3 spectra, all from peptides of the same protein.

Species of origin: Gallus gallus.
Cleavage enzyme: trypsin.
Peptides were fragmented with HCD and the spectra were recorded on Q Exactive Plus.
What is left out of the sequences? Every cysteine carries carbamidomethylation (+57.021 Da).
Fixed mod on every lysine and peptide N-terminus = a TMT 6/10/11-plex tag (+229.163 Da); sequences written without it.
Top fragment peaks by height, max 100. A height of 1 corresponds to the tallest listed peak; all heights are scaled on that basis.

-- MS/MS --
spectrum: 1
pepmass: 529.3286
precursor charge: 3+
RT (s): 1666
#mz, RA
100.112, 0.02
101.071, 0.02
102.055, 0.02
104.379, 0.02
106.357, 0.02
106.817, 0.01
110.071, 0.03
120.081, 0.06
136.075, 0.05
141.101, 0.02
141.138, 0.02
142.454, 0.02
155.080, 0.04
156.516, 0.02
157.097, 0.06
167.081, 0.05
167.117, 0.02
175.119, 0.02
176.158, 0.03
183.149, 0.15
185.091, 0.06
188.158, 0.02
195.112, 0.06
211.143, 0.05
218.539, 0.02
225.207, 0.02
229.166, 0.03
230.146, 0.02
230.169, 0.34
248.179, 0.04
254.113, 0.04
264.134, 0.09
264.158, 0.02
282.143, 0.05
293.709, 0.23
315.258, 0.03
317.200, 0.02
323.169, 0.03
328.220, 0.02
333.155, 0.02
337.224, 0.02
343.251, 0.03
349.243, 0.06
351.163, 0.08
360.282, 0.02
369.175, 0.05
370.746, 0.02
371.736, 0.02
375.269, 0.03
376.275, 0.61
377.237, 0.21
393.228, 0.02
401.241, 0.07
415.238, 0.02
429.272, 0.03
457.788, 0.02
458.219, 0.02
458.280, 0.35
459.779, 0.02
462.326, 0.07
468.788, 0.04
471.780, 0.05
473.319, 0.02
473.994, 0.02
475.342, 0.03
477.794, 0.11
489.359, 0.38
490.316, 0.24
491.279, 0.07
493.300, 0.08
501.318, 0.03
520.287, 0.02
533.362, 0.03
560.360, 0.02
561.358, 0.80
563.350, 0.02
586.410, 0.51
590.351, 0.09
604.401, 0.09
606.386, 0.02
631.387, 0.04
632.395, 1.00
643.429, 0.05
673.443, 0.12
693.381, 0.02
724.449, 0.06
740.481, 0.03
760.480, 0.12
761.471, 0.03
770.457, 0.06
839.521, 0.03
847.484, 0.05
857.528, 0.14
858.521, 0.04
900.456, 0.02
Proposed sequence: FIAAPPSSPLK
Match probability: 99%
Interpreted peaks:
  376.275 y(1)+
  489.359 y(2)+
  586.410 y(3)+
  293.709 y(3)++
  673.443 y(4)+
  337.224 y(4)++
  760.480 y(5)+
  857.528 y(6)+
  429.272 y(6)++
  477.794 y(7)++
  377.237 b(1)+
  490.316 b(2)+
  561.358 b(3)+
  632.395 b(4)+
  328.220 y(4)-H2O++
  371.736 y(5)-H2O++
  839.521 y(6)-H2O+
  468.788 y(7)-H2O++
  349.243 a(1)+
  462.326 a(2)+
  533.362 a(3)+
  604.401 a(4)+
  157.097 internal PS-CO
  167.081 internal PS-H2O
  167.117 internal PP-CO
  183.149 internal PL-CO
  185.091 internal PS
  195.112 internal PP
  211.143 internal PL
  264.134 internal PPS-H2O
  282.143 internal PPS
  369.175 internal PPSS
  120.081 imm F
  230.169 cleaved tag

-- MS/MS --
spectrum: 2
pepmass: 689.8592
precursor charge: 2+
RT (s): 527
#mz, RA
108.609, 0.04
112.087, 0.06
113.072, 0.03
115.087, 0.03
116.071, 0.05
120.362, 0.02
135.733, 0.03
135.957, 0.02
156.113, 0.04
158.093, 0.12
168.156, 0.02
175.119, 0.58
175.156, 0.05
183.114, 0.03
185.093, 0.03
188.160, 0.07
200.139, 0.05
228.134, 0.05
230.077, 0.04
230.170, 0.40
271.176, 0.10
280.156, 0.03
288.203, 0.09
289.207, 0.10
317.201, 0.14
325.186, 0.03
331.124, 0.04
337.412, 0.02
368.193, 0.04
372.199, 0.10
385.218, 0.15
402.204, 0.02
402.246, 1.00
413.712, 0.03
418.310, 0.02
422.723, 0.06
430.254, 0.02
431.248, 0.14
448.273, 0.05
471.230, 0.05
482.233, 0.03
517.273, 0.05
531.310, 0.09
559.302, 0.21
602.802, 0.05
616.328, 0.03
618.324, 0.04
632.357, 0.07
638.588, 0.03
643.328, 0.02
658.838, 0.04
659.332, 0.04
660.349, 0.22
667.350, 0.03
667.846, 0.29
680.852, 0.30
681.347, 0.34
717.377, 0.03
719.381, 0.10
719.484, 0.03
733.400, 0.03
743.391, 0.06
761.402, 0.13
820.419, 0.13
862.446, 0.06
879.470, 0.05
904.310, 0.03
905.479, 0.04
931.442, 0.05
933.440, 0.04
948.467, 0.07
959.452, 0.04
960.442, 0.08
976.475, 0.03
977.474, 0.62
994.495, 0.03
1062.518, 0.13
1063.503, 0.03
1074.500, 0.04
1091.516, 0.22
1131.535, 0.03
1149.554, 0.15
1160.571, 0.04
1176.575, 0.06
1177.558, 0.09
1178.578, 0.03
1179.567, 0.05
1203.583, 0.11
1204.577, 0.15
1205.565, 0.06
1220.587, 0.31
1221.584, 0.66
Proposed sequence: SNQTTTDNLR
Match probability: 99%
Interpreted peaks:
  175.119 y(1)+
  288.203 y(2)+
  402.246 y(3)+
  517.273 y(4)+
  618.324 y(5)+
  719.381 y(6)+
  820.419 y(7)+
  948.467 y(8)+
  1062.518 y(9)+
  317.201 b(1)+
  431.248 b(2)+
  559.302 b(3)+
  660.349 b(4)+
  761.402 b(5)+
  862.446 b(6)+
  977.474 b(7)+
  1091.516 b(8)+
  1204.577 b(9)+
  158.093 y(1)-NH3+
  271.176 y(2)-NH3+
  385.218 y(3)-NH3+
  402.204 y(7)-NH3++
  931.442 y(8)-NH3+
  643.328 b(4)-NH3+
  743.391 b(5)-H2O+
  959.452 b(7)-H2O+
  960.442 b(7)-NH3+
  1074.500 b(8)-NH3+
  289.207 a(1)+
  531.310 a(3)+
  632.357 a(4)+
  733.400 a(5)+
  680.852 precursor-H2O++
  681.347 precursor-NH3++
  200.139 internal NL-CO
  228.134 internal NL
  230.077 internal DN
  331.124 internal TDN
  112.087 imm R-NH3
  230.170 cleaved tag

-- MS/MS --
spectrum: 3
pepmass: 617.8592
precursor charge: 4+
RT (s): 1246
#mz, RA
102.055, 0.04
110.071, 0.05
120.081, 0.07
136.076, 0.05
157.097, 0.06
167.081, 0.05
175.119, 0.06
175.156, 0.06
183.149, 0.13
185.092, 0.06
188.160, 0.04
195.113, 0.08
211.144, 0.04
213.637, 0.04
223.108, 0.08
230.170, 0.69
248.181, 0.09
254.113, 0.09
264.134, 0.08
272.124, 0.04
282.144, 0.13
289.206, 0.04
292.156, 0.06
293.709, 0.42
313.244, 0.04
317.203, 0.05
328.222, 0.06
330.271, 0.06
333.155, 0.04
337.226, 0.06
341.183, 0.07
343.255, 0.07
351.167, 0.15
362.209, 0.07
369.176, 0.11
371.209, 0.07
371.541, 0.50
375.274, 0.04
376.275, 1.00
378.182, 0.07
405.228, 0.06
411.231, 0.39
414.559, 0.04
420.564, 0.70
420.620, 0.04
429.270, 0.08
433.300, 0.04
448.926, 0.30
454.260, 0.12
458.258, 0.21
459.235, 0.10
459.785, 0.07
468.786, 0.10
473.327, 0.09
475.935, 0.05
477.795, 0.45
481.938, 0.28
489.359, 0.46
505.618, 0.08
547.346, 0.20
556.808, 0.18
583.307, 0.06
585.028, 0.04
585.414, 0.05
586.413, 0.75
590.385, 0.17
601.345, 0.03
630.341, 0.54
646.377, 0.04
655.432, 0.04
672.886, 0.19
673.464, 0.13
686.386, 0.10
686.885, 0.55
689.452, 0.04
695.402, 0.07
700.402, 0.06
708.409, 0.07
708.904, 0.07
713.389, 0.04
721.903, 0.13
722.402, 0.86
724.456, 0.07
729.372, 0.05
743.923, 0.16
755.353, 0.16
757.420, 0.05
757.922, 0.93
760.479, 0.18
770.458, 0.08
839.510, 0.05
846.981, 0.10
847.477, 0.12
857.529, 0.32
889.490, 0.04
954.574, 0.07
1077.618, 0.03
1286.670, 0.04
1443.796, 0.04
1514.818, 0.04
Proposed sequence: SHEGDKFIAAPPSSPLK
Match probability: 99%
Interpreted peaks:
  376.275 y(1)+
  489.359 y(2)+
  586.413 y(3)+
  293.709 y(3)++
  337.226 y(4)++
  760.479 y(5)+
  857.529 y(6)+
  429.270 y(6)++
  954.574 y(7)+
  477.795 y(7)++
  317.203 b(1)+
  454.260 b(2)+
  583.307 b(3)+
  292.156 b(3)++
  755.353 b(5)+
  378.182 b(5)++
  556.808 b(6)++
  371.541 b(6)+++
  630.341 b(7)++
  420.564 b(7)+++
  686.885 b(8)++
  458.258 b(8)+++
  1443.796 b(9)+
  722.402 b(9)++
  481.938 b(9)+++
  757.922 b(10)++
  505.618 b(10)+++
  655.432 y(4)-H2O+
  328.222 y(4)-H2O++
  839.510 y(6)-H2O+
  468.786 y(7)-H2O++
  369.176 b(5)-H2O++
  889.490 b(13)-H2O++
  289.206 a(1)+
  157.097 internal PS-CO
  167.081 internal PS-H2O
  183.149 internal PL-CO
  185.092 internal PS
  195.113 internal PP
  211.144 internal PL
  254.113 internal PSS-H2O
  264.134 internal PPS-H2O
  272.124 internal PSS
  282.144 internal PPS
  689.452 internal KFIA
  102.055 imm E
  110.071 imm H
  120.081 imm F
  230.170 cleaved tag

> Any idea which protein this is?
CCR4-NOT transcription complex subunit 10 (CNOT10, Q5ZIW2).

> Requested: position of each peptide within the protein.
SNQTTTDNLR (74-83), SHEGDKFIAAPPSSPLK (508-524), FIAAPPSSPLK (514-524).

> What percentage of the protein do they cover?
27 of 744 residues, which is 4%.